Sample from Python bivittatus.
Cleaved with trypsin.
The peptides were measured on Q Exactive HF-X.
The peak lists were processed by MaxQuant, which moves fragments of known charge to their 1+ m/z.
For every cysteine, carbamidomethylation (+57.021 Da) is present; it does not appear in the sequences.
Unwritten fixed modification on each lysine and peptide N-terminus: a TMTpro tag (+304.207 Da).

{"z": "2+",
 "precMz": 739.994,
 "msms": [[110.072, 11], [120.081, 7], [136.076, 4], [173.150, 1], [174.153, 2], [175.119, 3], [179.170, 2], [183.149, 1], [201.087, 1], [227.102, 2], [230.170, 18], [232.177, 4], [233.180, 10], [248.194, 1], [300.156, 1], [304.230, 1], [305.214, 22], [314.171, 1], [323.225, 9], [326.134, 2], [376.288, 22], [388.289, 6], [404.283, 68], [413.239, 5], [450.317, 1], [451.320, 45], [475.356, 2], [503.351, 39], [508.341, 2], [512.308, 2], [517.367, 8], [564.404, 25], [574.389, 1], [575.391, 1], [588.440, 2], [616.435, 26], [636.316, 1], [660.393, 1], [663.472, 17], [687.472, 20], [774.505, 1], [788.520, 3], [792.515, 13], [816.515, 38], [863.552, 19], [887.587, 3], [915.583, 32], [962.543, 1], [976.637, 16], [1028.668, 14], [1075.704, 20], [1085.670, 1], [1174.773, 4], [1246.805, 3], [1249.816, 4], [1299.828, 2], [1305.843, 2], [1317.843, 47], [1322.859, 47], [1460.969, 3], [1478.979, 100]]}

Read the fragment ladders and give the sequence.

From precursor m/z 739.994 and charge 2+, the neutral mass comes to 1477.973 Da.

Here is the y series, read from the C-terminus and starting from water plus a proton (19.018):
y1 451.320: +432.302 = K(+304.21)
y2 564.404: +113.084 = L/I
y3 663.472: +99.068 = V
y4 792.515: +129.043 = E
y5 863.552: +71.037 = A
y6 976.637: +113.085 = L/I
y7 1075.704: +99.067 = V
What is left from the last y ion to MH+: 403.28 = V with the terminal +304.21

Starting from a proton (1.007), the b series reads from the N-terminus:
b1 404.283: +403.276 = V with the terminal +304.21
b2 503.351: +99.068 = V
b3 616.435: +113.084 = L/I
b4 687.472: +71.037 = A
b5 816.515: +129.043 = E
b6 915.583: +99.068 = V
b7 1028.668: +113.085 = L/I
Remainder from the last b ion to MH+ minus water: 432.30 = K(+304.21)

Match = VVLAEVIK, mass (calc.) = 1477.973 Da. Note that the steps do not separate L from I.

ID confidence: 0.99
Interpreted peaks: [(451.320, "y1"), (564.404, "y2"), (663.472, "y3"), (792.515, "y4"), (863.552, "y5"), (976.637, "y6"), (1075.704, "y7"), (404.283, "b1"), (503.351, "b2"), (616.435, "b3"), (687.472, "b4"), (816.515, "b5"), (915.583, "b6"), (1028.668, "b7"), (774.505, "y4-H2O"), (376.288, "a1"), (475.356, "a2"), (588.440, "a3"), (788.520, "a5"), (887.587, "a6"), (1478.979, "prec"), (201.087, "internal-AE"), (300.156, "internal-AEV"), (314.171, "internal-LAE"), (413.239, "internal-VLAE"), (305.214, "tag ion")]